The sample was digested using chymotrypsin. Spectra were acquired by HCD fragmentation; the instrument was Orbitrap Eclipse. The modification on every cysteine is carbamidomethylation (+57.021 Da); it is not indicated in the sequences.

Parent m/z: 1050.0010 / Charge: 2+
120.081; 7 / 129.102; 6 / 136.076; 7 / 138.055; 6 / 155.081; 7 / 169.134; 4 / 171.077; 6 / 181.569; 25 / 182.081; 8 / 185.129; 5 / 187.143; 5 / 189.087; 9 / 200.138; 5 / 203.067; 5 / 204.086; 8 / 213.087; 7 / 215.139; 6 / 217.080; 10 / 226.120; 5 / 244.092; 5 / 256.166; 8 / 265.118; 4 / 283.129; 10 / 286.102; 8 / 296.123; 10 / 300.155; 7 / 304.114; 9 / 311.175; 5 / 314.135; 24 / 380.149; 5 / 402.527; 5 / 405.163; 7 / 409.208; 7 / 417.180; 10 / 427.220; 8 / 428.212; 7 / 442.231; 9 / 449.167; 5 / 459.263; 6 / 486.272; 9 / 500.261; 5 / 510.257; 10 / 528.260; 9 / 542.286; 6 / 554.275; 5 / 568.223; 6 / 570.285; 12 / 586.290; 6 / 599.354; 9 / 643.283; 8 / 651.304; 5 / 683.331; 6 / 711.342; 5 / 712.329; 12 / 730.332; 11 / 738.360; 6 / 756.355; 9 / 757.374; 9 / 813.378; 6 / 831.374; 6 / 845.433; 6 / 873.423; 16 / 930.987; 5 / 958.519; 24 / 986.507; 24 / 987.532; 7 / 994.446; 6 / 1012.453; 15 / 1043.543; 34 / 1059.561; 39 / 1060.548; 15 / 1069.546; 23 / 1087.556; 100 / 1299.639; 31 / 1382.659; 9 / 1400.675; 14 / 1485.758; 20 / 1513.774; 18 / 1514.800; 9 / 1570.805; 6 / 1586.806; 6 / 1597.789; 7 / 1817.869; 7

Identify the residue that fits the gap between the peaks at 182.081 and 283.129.
The difference is 101.048, which corresponds to threonine (T), residue mass 101.048.

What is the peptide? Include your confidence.
SRLEICNLTPDTLTSDTY 99%

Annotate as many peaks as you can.
1087.556: b9, 1059.561: a9, 1299.639: b11, 986.507: b8, 958.519: a8, 314.135: int. TPD, 1069.546: b9-H2O, 1513.774: b13, 873.423: b7, 1012.453: y9, 1400.675: b12, 283.129: y2, 296.123: int. TPD-H2O, 1382.659: b12-H2O, 599.354: b5, 304.114: int. TSD, 486.272: b4, 757.374: b13^2+, 286.102: int. TSD-H2O, 182.081: y1, 427.220: int. LTPD, 136.076: immonium Y, 1597.789: b14-NH3, 405.163: int. TSDT, 568.223: y5-H2O, 994.446: y9-H2O, 845.433: a7, 380.149: y3-H2O, 265.118: y2-H2O